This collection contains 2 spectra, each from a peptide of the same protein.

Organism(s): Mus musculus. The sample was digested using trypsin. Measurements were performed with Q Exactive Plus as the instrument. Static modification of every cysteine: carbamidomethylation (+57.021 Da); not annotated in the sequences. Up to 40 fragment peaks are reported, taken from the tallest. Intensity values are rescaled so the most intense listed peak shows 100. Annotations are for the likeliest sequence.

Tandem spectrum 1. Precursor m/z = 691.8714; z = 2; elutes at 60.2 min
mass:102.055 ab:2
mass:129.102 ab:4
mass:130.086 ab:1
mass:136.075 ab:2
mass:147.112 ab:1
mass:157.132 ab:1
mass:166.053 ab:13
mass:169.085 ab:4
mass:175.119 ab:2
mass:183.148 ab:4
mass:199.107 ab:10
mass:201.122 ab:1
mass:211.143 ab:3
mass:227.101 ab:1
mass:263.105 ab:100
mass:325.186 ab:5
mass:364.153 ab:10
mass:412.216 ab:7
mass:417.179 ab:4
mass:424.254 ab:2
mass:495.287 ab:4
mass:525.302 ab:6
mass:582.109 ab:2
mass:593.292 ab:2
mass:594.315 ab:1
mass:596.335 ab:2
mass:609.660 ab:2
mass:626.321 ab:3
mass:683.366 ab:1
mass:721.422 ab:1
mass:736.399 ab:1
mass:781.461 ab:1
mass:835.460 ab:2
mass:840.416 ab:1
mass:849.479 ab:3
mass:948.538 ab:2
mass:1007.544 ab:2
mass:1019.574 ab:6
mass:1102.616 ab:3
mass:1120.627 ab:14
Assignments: y1 +M(ox) = 166.053, y2 +P = 263.105, y3 +T = 364.153, b2 +LP = 211.143, b5 +EGK = 525.302, b7 +PV = 721.422, b8 +Q = 849.479, b9 +V = 948.538, b10 +A = 1019.574, b11 +T = 1120.627, y2-CH4SO = 199.107, y4-H2O = 417.179, y8-H2O = 840.416, y12-H2O++ = 626.321, b11-H2O = 1102.616, a2 = 183.148, int(PE) = 227.101, int(PVQ) = 325.186, int(PEGK) = 412.216, int(PVQV) = 424.254, int(PVQVA) = 495.287, int(PVQVAT) = 596.335, imm E = 102.055
Candidates, best first:
* LPEGKPVQVATPM(ox) [0.98]

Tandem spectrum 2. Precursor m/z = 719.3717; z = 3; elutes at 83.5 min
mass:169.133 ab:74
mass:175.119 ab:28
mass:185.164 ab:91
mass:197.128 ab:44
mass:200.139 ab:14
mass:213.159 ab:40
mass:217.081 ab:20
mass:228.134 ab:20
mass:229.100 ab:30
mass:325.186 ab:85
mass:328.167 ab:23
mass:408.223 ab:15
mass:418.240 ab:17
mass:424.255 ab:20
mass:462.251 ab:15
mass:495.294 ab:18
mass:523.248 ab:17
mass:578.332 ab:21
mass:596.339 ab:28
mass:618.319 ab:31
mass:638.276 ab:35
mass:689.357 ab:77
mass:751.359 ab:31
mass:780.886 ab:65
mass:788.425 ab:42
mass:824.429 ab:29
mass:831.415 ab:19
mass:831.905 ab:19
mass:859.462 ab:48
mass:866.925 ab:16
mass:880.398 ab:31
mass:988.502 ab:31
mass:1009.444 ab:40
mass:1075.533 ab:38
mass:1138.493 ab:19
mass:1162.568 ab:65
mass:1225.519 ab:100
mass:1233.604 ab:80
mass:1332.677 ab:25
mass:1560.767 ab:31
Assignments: y1 +R = 175.119, y3 +KD = 418.240, y5 +AE = 618.319, y6 +A = 689.357, y7 +V = 788.425, y8 +A = 859.462, y9 +E = 988.502, y10 +S = 1075.533, y11 +S = 1162.568, y12 +A = 1233.604, y13 +V = 1332.677, y15 +PM = 1560.767, y15++ = 780.886, y16++ +T = 831.415, y17++ +A = 866.925, b2 +PV = 197.128, b3 +Q = 325.186, b4 +V = 424.255, b5 +A = 495.294, b6 +T = 596.339, b8 +PM = 824.429, b6-H2O = 578.332, a2 = 169.133, int(VQ-CO) = 200.139, int(SE) = 217.081, int(VQ) = 228.134, int(PM) = 229.100, int(PMV) = 328.167
Candidates, best first:
* PVQVATPMVASSEAVAAEKDR [0.99]

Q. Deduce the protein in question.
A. Rab11 family-interacting protein 5 (Rab11fip5, Q8R361).

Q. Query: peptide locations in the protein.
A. LPEGKPVQVATPM (424-436), PVQVATPMVASSEAVAAEKDR (429-449).

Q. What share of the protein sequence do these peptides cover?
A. They cover 26 of 645 residues (4%).